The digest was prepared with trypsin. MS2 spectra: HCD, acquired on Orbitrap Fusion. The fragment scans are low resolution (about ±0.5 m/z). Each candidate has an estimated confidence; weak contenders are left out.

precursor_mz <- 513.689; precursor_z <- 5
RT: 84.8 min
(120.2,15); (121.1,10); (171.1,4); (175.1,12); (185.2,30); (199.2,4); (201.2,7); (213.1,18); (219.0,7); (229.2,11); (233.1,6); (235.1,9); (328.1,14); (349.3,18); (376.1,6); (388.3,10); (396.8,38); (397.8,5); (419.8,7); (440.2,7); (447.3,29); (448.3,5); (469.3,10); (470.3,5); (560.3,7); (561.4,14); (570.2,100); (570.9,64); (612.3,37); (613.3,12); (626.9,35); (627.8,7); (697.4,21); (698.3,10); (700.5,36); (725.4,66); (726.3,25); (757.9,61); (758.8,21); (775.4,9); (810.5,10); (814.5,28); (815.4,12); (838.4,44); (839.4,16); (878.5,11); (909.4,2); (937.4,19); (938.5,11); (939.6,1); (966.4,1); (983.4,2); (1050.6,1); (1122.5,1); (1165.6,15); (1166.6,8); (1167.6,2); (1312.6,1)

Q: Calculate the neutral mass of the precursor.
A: The neutral mass is 2563.409 Da, from (m/z − 1.00728) × 5.

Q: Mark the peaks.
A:
mz,ion
175.1,y1
440.2,y3
396.8,y6^2+
447.3,y7^2+
570.2,y9^2+
626.9,y10^2+
700.5,y11^2+
757.9,y12^2+
814.5,y13^2+
612.3,b6
725.4,b7
838.4,b8
419.8,b8^2+
937.4,b9
469.3,b9^2+
1050.6,b10
1165.6,b11
1312.6,b12
775.4,y6-NH3
697.4,a7
810.5,a8
909.4,a9
878.5,b16-NH3^2+ or b16-H2O^2+
120.2,immonium F
613.3,b6 isotope
726.3,b7 isotope
839.4,b8 isotope
938.5,b9 isotope
1166.6,b11 isotope

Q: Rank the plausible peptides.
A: LRDLGGLIVIDFIDMTPVRHQR
Est. probability: 99%

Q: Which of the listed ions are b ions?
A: b6, b7, b8, b9, b10, b11 and b12.